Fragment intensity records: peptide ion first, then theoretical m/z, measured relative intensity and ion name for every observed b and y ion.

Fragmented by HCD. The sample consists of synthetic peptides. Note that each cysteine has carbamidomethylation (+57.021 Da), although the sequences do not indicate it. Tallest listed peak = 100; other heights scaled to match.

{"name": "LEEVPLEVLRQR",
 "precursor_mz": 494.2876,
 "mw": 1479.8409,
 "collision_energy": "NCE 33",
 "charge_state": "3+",
 "ions": [[175.119,4,"y1"],[243.134,25,"b2"],[303.178,2,"y2"],[336.219,4,"y5²⁺"],[372.177,9,"b3"],[400.741,2,"y6²⁺"],[457.283,3,"y7²⁺"],[505.809,94,"y8²⁺"],[555.343,34,"y9²⁺"],[619.864,100,"y10²⁺"],[671.431,2,"y5"],[684.386,52,"y11²⁺"],[800.474,1,"y6"],[1010.611,3,"y8"]]}

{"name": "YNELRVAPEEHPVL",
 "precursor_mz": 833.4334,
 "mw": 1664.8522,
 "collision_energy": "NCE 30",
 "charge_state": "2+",
 "ions": [[231.170,8,"y2"],[278.114,4,"b2"],[328.223,90,"y3"],[407.156,4,"b3"],[465.282,8,"y4"],[536.775,2,"b9²⁺"],[573.817,1,"y10²⁺"],[594.325,5,"y5"],[601.296,6,"b10²⁺"],[630.359,5,"y11²⁺"],[669.826,95,"b11²⁺"],[676.341,5,"b5"],[694.880,1,"y12²⁺"],[718.352,31,"b12²⁺"],[751.902,2,"y13²⁺"],[767.886,51,"b13²⁺"],[775.410,4,"b6"],[820.420,11,"y7"],[846.447,27,"b7"],[891.457,3,"y8"],[990.525,2,"y9"],[1072.542,23,"b9"],[1201.585,88,"b10"],[1338.644,100,"b11"]]}

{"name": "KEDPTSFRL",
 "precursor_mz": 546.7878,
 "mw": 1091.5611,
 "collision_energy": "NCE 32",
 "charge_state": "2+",
 "ions": [[258.145,4,"b2"],[360.706,3,"y6²⁺"],[373.172,23,"b3"],[435.271,1,"y3"],[481.241,2,"b8²⁺"],[522.303,3,"y4"],[623.351,4,"y5"],[720.404,100,"y6"],[835.431,28,"y7"],[964.473,25,"y8"]]}

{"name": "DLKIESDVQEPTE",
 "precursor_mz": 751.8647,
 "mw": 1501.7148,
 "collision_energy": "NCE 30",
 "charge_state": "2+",
 "ions": [[148.060,5,"y1"],[229.118,2,"b2"],[249.108,23,"y2"],[346.161,100,"y3"],[357.213,4,"b3"],[450.737,1,"b8²⁺"],[470.297,7,"b4"],[475.203,6,"y4"],[579.288,2,"b10²⁺"],[599.340,9,"b5"],[603.262,2,"y5"],[686.372,3,"b6"],[801.399,12,"b7"],[900.467,8,"b8"],[1028.526,8,"b9"],[1157.568,21,"b10"]]}

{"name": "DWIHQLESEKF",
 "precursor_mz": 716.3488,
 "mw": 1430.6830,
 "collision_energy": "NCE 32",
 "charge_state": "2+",
 "ions": [[166.086,21,"y1"],[294.181,54,"y2"],[302.114,100,"b2"],[397.203,2,"b6²⁺"],[415.198,8,"b3"],[461.725,3,"b7²⁺"],[509.254,41,"y8²⁺"],[510.256,20,"y4"],[552.257,39,"b4"],[565.796,20,"y9²⁺"],[633.809,3,"b10²⁺"],[639.298,13,"y5"],[658.835,12,"y10²⁺"],[680.315,46,"b5"],[752.383,20,"y6"],[793.399,34,"b6"],[880.441,21,"y7"],[922.442,39,"b7"],[1009.474,15,"b8"],[1017.500,56,"y8"],[1130.584,13,"y9"],[1138.516,23,"b9"]]}

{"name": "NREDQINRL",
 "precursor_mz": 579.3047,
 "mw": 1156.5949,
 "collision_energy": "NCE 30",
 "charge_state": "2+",
 "ions": [[132.102,3,"y1"],[271.151,8,"b2"],[288.203,6,"y2"],[322.143,2,"b5²⁺"],[400.194,7,"b3"],[402.246,12,"y3"],[513.757,51,"b8²⁺"],[515.221,100,"b4"],[515.330,8,"y4"],[522.283,9,"y8²⁺"],[643.279,21,"b5"],[643.389,89,"y5"],[756.363,25,"b6"],[758.416,17,"y6"],[870.406,17,"b7"],[887.458,35,"y7"],[1026.508,2,"b8"]]}

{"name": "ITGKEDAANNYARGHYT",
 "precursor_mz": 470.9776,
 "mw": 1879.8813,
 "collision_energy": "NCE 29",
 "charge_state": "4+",
 "ions": [[120.066,8,"y1"],[215.139,10,"b2"],[283.129,20,"y2"],[393.703,1,"b8²⁺"],[420.188,2,"y3"],[434.209,3,"y7²⁺"],[491.230,4,"y8²⁺"],[537.250,15,"y14³⁺"],[548.252,12,"y9²⁺"],[556.257,44,"y15³⁺"],[583.771,7,"y10²⁺"],[589.940,100,"y16³⁺"],[619.289,9,"y11²⁺"],[633.310,3,"y5"],[676.803,16,"y12²⁺"],[704.347,11,"y6"],[715.362,3,"b7"],[741.324,29,"y13²⁺"],[786.399,2,"b8"],[805.371,3,"y14²⁺"],[833.882,2,"y15²⁺"],[867.411,6,"y7"],[884.406,2,"y16²⁺"],[981.454,5,"y8"],[1095.497,2,"y9"]]}

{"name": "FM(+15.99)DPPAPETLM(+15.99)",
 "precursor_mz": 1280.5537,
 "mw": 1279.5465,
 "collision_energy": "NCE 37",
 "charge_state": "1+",
 "ions": [[166.053,94,"y1"],[279.137,46,"y2"],[295.111,20,"b2"],[380.185,24,"y3"],[410.138,37,"b3"],[507.191,14,"b4"],[604.244,10,"b5"],[606.280,100,"y5"],[675.281,16,"b6"],[677.317,4,"y6"],[774.370,6,"y7"],[871.423,23,"y8"]]}